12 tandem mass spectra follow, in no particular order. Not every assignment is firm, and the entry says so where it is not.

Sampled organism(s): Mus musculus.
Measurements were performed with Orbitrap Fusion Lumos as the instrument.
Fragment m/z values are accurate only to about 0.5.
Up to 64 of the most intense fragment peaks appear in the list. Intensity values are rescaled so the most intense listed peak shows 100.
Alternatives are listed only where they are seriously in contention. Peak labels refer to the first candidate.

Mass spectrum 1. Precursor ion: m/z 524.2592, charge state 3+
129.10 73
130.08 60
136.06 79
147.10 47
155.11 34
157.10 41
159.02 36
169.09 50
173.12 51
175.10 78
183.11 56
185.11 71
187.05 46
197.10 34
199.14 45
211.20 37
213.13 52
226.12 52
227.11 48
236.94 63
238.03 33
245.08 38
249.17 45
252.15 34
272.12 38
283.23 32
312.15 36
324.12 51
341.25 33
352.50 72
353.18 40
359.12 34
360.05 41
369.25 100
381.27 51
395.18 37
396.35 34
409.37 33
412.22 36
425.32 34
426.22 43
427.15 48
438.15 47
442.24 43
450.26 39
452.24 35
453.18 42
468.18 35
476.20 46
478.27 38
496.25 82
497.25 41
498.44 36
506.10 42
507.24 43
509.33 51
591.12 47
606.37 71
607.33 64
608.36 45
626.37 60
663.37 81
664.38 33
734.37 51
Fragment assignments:
173.12 → a_2
175.10 → y_1
272.12 → y_2
369.25 → y_3
626.37 → b_7
Peptide call: LSEGPAALAGPAS[Phospho]PPR
ID confidence: near certain, 99%
Alternatives: -

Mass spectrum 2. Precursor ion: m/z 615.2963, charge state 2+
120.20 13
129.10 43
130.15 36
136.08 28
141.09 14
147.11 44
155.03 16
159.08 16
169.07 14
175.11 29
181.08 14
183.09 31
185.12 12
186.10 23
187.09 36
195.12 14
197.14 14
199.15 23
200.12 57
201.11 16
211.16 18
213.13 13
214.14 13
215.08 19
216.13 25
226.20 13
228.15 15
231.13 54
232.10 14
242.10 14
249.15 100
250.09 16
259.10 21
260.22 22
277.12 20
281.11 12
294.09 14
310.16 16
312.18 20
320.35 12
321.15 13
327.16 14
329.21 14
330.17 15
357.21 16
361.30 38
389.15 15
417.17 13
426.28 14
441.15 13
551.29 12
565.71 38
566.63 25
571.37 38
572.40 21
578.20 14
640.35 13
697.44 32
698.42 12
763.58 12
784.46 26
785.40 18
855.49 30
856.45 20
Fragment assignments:
120.20 → immonium F
129.10 → y_1-H2O
147.11 → y_1
249.15 → a_2
259.10 → b_2-H2O
260.22 → y_2
277.12 → b_2
330.17 → b_3-H2O
361.30 → y_3
417.17 → b_4-H2O
571.37 → y_5
640.35 → y_6-H3PO4
697.44 → y_7-H3PO4
698.42 → y_7-H3PO4 M+1
784.46 → y_8-H3PO4
855.49 → y_9-H3PO4
856.45 → y_9-H3PO4 M+1
Peptide call: EFASGS[Phospho]PLTLK
ID confidence: likely, 75%
Alternatives: EFAS[Phospho]GSPLTLK [long shot, 20%]
Too few site-determining ions to place the modification firmly.

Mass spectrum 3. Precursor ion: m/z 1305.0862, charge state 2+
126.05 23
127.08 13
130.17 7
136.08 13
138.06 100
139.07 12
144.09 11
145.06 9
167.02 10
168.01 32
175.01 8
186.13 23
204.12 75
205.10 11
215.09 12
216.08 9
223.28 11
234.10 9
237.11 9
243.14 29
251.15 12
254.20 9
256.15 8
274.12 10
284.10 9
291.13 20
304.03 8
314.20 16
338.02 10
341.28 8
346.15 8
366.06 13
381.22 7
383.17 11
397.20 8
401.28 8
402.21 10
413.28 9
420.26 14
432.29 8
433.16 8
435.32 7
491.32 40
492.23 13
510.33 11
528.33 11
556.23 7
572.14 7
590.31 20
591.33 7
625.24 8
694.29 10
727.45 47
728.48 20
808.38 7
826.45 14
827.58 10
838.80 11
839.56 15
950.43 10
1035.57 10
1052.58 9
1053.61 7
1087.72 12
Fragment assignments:
130.17 → y_1-NH3
136.08 → immonium Y
215.09 → a_2
234.10 → y_2
243.14 → b_2
274.12 → y_3-NH3
291.13 → y_3
314.20 → b_3
383.17 → b_4-H2O
401.28 → b_4
402.21 → y_4-H2O
420.26 → y_4
491.32 → y_5
492.23 → y_5 M+1
590.31 → y_6
591.33 → y_6 M+1
727.45 → y_7
728.48 → y_7 M+1
808.38 → y_8-H2O
826.45 → y_8
1035.57 → y_10-NH3
1052.58 → y_10
1053.61 → y_10 M+1
Peptide call: LEASYSDS[Phospho]PPGEEDLLVHVAEGSK
ID confidence: toss-up, 60%
Alternatives: LEASYS[Phospho]DSPPGEEDLLVHVAEGSK [long shot, 30%]; LEASY[Phospho]SDSPPGEEDLLVHVAEGSK [long shot, 5%]
Too few site-determining ions to place the modification firmly.

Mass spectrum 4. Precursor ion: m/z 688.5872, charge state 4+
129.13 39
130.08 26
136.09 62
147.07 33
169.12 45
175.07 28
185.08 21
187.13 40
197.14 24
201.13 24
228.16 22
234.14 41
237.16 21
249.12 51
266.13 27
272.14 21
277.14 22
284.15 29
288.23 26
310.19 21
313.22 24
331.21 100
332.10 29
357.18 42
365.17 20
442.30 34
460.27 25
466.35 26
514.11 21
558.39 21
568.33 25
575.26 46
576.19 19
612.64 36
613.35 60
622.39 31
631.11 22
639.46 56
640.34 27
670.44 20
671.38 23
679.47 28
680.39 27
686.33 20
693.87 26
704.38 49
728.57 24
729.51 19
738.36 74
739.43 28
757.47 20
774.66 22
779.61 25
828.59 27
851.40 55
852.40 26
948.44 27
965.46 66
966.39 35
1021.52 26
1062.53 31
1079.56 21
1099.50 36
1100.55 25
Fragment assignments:
129.13 → y_1-H2O
147.07 → y_1
201.13 → b_2
234.14 → y_2
288.23 → y_5^2
313.22 → y_3-H2O
331.21 → y_3
357.18 → b_3
460.27 → y_4
568.33 → b_5
575.26 → y_5
576.19 → y_5 M+1
639.46 → y_17^3
686.33 → y_6-H2O
693.87 → b_12^2
704.38 → y_6
738.36 → b_7-H3PO4 or b_14-H3PO4^2
828.59 → b_15-H2O^2
851.40 → y_7
852.40 → y_7 M+1
948.44 → y_8-NH3
965.46 → y_8
966.39 → y_8 M+1
1062.53 → b_9
Peptide call: VTRPNTS[Phospho]PEKPVSVTINFEDEPSK
ID confidence: likely, 65%
Alternatives: VTRPNT[Phospho]SPEKPVSVTINFEDEPSK [long shot, 30%]
Too few site-determining ions to place the modification firmly.

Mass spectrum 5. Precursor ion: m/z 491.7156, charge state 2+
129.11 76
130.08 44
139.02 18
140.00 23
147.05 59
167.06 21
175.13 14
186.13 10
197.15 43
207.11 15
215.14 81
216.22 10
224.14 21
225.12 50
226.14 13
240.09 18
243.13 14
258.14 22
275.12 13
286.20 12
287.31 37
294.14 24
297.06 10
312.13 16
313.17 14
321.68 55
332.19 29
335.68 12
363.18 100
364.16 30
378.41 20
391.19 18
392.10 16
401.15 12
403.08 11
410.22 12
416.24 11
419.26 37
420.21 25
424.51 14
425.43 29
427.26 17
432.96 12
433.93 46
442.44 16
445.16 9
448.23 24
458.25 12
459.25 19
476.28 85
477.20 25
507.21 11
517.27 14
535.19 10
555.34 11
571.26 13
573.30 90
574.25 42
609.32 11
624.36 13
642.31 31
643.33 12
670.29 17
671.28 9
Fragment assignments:
129.11 → y_1-H2O
147.05 → y_1
215.14 → a_2
225.12 → b_2-H2O
243.13 → b_2
258.14 → y_2-NH3
275.12 → y_2
287.31 → y_6^2
312.13 → b_3-H3PO4
321.68 → y_7-H3PO4^2
332.19 → y_3
410.22 → b_3
419.26 → y_4
458.25 → y_5-H2O
459.25 → y_5-NH3
476.28 → y_5
477.20 → y_5 M+1
507.21 → b_4
573.30 → y_6
574.25 → y_6 M+1
642.31 → y_7-H3PO4
643.33 → y_7-H3PO4 M+1
Peptide call: ELS[Phospho]PGSGQK
ID confidence: near certain, 99%
Alternatives: -

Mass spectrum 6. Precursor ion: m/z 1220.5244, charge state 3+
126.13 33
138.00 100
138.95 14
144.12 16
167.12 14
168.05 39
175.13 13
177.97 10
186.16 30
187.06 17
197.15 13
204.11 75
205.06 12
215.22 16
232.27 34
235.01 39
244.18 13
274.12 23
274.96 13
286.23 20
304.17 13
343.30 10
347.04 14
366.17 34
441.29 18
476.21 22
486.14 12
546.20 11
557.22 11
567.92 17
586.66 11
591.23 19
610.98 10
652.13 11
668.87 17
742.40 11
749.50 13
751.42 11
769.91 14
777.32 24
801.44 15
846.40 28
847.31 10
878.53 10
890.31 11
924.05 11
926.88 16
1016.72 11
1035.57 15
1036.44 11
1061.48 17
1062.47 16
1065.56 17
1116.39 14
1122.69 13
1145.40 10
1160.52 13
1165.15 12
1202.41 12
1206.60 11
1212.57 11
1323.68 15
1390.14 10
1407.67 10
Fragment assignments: no assignments
Peptide call: unknown

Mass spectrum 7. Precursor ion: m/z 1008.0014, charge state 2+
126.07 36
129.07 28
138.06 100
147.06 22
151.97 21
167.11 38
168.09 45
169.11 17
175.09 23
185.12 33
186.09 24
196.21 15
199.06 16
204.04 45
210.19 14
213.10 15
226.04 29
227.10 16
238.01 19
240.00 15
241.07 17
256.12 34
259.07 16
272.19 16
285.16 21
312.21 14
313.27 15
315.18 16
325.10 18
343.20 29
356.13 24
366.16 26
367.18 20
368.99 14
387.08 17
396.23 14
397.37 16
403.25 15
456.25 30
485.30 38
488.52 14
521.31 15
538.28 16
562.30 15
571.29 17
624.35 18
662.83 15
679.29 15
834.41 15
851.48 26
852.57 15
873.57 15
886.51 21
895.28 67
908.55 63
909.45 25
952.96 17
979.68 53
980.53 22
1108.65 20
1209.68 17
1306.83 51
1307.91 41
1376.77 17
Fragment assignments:
129.07 → b_2
147.06 → y_1
226.04 → b_3
285.16 → a_4
313.27 → b_4
356.13 → a_5
366.16 → b_5-H2O
485.30 → y_4
624.35 → y_5-NH3
851.48 → y_7
852.57 → y_7 M+1
895.28 → y_17^2 or y_18-H3PO4^2
908.55 → y_8
909.45 → y_8 M+1
979.68 → y_9 or y_19^2
1108.65 → y_10
1209.68 → y_11
1306.83 → y_12
1307.91 → y_12 M+1
Peptide call: GAPSASAS[Phospho]PTEAGPLRPQIK
ID confidence: likely, 75%
Alternatives: GAPSAS[Phospho]ASPTEAGPLRPQIK [long shot, 20%]
Too few site-determining ions to place the modification firmly.

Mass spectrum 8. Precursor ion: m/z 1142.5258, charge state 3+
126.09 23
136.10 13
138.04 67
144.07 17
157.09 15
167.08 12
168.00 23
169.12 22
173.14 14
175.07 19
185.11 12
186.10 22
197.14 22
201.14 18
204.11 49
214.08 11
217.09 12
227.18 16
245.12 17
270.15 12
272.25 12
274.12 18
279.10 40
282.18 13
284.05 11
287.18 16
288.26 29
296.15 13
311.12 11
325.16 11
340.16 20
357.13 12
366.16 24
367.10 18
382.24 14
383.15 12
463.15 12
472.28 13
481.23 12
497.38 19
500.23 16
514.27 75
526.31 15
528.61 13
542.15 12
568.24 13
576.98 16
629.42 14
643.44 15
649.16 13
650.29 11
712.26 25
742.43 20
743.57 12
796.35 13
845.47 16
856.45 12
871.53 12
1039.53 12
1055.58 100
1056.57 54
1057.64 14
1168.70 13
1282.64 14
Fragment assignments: no assignments
Peptide call: unassigned

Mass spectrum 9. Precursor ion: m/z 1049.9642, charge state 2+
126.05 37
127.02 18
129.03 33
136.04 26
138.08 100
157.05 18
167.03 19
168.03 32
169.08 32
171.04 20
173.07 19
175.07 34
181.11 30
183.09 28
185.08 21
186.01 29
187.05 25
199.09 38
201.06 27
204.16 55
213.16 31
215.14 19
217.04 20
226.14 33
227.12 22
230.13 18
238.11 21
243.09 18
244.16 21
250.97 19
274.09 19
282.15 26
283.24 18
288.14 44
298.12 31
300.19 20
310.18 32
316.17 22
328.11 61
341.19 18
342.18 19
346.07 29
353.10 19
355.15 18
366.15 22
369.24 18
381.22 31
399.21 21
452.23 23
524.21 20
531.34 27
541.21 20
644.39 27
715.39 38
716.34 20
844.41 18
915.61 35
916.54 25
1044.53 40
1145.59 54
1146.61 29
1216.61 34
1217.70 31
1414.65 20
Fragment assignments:
157.05 → y_1-H2O
175.07 → y_1
199.09 → b_2-H2O
217.04 → b_2
288.14 → y_2
328.11 → b_3-H2O
346.07 → b_3
399.21 → y_3-H2O or b_4-H2O
531.34 → y_5
644.39 → y_6
715.39 → y_7
716.34 → y_7 M+1
844.41 → y_8
915.61 → y_9
916.54 → y_9 M+1
1044.53 → y_10
1145.59 → y_11
1146.61 → y_11 M+1
1216.61 → y_12
1217.70 → y_12 M+1
1414.65 → y_14
Peptide call: ESEAST[Phospho]PTATEAEALGGELR
ID confidence: likely, 65%
Alternatives: ESEAS[Phospho]TPTATEAEALGGELR [long shot, 25%]
Too few site-determining ions to place the modification firmly.

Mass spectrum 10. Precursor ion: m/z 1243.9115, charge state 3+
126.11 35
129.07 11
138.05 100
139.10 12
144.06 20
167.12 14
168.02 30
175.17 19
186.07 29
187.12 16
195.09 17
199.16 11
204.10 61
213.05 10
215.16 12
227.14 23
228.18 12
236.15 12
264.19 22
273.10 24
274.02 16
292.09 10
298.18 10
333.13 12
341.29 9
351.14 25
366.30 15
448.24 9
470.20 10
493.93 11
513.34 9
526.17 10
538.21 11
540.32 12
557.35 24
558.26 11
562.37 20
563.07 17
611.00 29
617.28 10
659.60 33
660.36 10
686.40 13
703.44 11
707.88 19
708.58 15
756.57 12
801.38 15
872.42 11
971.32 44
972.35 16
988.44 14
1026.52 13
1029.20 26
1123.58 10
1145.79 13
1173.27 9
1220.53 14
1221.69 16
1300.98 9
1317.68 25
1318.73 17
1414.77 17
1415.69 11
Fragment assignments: no assignments
Peptide call: no confident match

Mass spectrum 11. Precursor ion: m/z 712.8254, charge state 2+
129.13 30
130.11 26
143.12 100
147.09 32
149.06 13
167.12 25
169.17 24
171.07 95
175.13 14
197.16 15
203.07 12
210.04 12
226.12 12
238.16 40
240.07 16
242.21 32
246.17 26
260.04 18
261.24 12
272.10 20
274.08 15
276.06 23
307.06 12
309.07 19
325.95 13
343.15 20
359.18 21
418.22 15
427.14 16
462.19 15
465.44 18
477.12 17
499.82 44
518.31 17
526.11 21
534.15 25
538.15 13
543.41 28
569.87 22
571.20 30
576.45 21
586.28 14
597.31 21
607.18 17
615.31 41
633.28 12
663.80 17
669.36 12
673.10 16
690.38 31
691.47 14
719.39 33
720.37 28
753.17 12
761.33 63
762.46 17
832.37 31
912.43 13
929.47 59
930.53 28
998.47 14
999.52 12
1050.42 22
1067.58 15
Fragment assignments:
129.13 → y_1-H2O
143.12 → a_2
147.09 → y_1
171.07 → b_2
242.21 → b_3
246.17 → y_2
462.19 → y_4
465.44 → y_9^2
499.82 → y_10-H3PO4^2
543.41 → y_11-H3PO4^2
663.80 → prec-H3PO4^2
690.38 → y_6
691.47 → y_6 M+1
761.33 → y_7
762.46 → y_7 M+1
832.37 → y_8
912.43 → y_9-NH3
929.47 → y_9
930.53 → y_9 M+1
998.47 → y_10-H3PO4
1050.42 → b_11
Peptide call: AVASS[Phospho]PAANNSEVK
ID confidence: very likely, 85%
Alternatives: AVAS[Phospho]SPAANNSEVK [long shot, 10%]
Too few site-determining ions to place the modification firmly.

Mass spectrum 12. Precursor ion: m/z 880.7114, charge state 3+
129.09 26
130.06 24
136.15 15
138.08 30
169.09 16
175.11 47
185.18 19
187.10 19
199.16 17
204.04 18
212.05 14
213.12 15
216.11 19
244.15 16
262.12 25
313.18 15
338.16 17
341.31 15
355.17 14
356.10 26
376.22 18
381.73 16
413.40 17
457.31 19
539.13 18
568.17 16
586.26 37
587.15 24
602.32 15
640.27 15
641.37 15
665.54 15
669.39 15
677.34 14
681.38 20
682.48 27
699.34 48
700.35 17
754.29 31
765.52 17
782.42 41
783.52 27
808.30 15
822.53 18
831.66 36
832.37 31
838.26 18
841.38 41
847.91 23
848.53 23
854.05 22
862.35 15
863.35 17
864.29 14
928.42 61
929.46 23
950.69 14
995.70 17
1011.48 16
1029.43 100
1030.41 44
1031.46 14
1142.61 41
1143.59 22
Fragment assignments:
136.15 → immonium Y
175.11 → y_1
244.15 → y_2-H2O
262.12 → y_2
338.16 → b_3-H2O
356.10 → b_3
376.22 → y_3
457.31 → b_4
539.13 → y_4
586.26 → b_5
640.27 → y_5
681.38 → b_6-H2O
699.34 → b_6 or b_12^2
754.29 → y_6
808.30 → y_21^3 or b_15-H3PO4^2
841.38 → y_7
928.42 → y_8
929.46 → y_8 M+1
1011.48 → y_9-H2O
1029.43 → y_9
1030.41 → y_9 M+1
1142.61 → y_10
1143.59 → y_10 M+1
Peptide call: AFHTEIS[Phospho]SSENNTLTSSNTYNSR
ID confidence: long shot, 30%
Alternatives: AFHTEISSS[Phospho]ENNTLTSSNTYNSR [long shot, 30%]; AFHTEISS[Phospho]SENNTLTSSNTYNSR [long shot, 30%]; AFHTEISSSENNT[Phospho]LTSSNTYNSR [long shot, 10%]
Too few site-determining ions to place the modification firmly.